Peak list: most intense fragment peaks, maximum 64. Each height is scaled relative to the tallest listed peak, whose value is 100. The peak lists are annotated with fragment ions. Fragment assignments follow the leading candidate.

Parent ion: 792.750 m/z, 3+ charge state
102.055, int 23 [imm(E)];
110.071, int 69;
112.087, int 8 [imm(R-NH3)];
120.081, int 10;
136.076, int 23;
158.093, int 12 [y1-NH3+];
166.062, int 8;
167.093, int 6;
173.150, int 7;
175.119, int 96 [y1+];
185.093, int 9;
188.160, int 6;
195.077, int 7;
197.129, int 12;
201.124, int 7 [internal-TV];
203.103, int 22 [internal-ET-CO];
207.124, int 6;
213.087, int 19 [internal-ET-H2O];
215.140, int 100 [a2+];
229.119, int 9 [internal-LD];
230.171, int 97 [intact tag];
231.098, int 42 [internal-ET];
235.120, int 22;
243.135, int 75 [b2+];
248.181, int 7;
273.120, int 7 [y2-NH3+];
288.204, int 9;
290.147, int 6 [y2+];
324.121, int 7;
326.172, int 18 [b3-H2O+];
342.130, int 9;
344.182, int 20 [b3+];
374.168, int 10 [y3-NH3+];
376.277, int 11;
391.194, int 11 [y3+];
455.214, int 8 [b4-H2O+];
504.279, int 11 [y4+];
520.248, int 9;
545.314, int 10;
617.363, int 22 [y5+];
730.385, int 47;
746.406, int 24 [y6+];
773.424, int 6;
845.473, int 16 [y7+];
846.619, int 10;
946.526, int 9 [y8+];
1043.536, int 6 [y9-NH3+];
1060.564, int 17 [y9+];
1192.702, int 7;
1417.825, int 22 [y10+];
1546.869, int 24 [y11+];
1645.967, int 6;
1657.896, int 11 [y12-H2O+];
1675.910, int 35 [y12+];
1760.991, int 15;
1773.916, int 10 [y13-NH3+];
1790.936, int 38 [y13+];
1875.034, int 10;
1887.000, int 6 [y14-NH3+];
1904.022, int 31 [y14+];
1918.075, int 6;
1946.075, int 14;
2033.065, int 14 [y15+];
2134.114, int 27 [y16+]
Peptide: LETELDEEK[TMT6plex]NTVELLTDR [99%]
Chemical formula: C98[13C]4H171N24[15N]O39
Calculated monoisotopic mass: 2375.2271 Da
Intensity explained: 71%
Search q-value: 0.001
Organism: Homo sapiens
Order not shown by the fragments: L1-E2

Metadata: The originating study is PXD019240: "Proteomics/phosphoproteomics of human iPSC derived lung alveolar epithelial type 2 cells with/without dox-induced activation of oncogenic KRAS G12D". This one is from Homo sapiens. Sample details: strain: iPSC line with NKX2-1 GFP and SFTPC tdTomato reporters; material: iPSC-derived alveolar epithelial type 2 cells; genotype: doxycycline-inducible KRAS G12D in AAVS1; extract: whole proteome; tmt mix: doxycycline vs vehicle. Digestion enzyme: trypsin. These spectra were measured on Q Exactive HF-X. Multiply charged fragments may be listed at their singly charged m/z, since the data were charge-deconvoluted.